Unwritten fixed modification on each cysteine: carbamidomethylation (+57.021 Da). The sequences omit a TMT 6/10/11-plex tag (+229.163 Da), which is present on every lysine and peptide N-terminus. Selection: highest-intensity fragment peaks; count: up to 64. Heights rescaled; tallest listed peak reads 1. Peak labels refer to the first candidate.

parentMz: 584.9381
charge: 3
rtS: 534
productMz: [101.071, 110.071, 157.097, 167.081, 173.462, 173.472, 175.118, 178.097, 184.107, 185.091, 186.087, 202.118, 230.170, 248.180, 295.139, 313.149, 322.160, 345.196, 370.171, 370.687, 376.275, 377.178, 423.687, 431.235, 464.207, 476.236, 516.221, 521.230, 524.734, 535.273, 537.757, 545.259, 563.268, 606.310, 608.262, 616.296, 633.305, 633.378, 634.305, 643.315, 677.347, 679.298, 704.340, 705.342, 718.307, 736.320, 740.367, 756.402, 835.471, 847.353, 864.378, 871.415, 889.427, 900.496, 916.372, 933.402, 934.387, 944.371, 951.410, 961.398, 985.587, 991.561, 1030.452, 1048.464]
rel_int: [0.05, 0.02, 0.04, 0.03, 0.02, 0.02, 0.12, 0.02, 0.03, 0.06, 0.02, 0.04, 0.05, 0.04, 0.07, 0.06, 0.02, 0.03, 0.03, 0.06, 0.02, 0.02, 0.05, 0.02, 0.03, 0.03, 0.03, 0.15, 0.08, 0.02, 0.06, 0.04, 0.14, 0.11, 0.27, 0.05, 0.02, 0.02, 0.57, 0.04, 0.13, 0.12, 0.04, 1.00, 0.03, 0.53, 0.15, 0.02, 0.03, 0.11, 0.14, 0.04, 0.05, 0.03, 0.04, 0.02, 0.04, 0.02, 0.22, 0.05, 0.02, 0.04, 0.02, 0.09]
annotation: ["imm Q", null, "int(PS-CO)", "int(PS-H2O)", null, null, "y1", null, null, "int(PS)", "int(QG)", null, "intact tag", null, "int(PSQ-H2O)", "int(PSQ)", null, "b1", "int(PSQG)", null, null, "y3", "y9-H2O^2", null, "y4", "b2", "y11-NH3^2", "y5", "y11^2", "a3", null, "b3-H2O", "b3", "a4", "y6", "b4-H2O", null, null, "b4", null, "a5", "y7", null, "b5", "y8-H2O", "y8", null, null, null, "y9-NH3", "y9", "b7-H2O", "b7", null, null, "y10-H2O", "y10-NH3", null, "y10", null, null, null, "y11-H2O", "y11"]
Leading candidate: DMSAAPSQGASGSSDR
How sure: very strong
Modified residues: only the fixed ones
Molecular formula: C65[13C]4H114N21[15N]O29S
Calculated monoisotopic mass: 1751.7947 Da
Precursor mass error: -1.3 ppm
Intensity explained: 84%
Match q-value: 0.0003
From protein: C3H1-type domain-containing protein (CTHT_0009160, G0S088)
Location: 598-613
Species: Chaetomium thermophilum
Neutral mass: 1751.792 Da
Residues whose order the peaks leave open: S14-D15

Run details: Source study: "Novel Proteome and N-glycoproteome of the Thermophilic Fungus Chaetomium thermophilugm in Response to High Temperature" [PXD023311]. Species: Thermochaetoides thermophila. Sample details: strain: CGMCC 3.17990; material: mycelium; medium: CCM medium; time: 3 days growth; temperature: 30, 50 and 55 °C mixed in one TMT set; fraction: 4. The peptides result from digestion with trypsin. The mass spectrometer used was Q Exactive Plus, with HCD as the fragmentation method.